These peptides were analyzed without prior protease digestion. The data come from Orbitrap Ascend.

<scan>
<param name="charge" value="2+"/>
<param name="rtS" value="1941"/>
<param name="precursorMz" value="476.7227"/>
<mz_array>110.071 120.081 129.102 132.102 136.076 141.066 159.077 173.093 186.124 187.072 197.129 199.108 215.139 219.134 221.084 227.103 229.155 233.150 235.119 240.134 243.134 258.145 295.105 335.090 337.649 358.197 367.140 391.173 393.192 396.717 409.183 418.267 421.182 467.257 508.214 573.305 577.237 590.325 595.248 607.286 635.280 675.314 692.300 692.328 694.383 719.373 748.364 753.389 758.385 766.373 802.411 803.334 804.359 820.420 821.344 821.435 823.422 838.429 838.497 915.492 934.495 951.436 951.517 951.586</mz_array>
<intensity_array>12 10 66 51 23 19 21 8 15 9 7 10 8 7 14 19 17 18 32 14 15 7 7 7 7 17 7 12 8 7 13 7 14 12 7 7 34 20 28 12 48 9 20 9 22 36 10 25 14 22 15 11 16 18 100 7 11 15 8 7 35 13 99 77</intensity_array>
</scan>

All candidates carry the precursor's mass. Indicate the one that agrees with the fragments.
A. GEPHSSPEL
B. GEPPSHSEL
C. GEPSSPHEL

A: GEPHSSPEL. Matched b and y fragment ions: 9 for A, 5 for B and 5 for C.

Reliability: very strong
Peak identities:
132.10: y1 +L
358.20: y3 +PE
766.37: y7
187.07: b2 +GE
421.18: b4 +PH
508.21: b5 +S
595.25: b6 +S
692.30: b7 +P
821.34: b8 +E
243.13: y2-H2O
748.36: y7-H2O
577.24: b6-H2O
337.65: b7-H2O^2
803.33: b8-H2O
159.08: a2
393.19: a4
409.18: internal-PHSS
635.28: internal-PHSSPE
110.07: imm(H)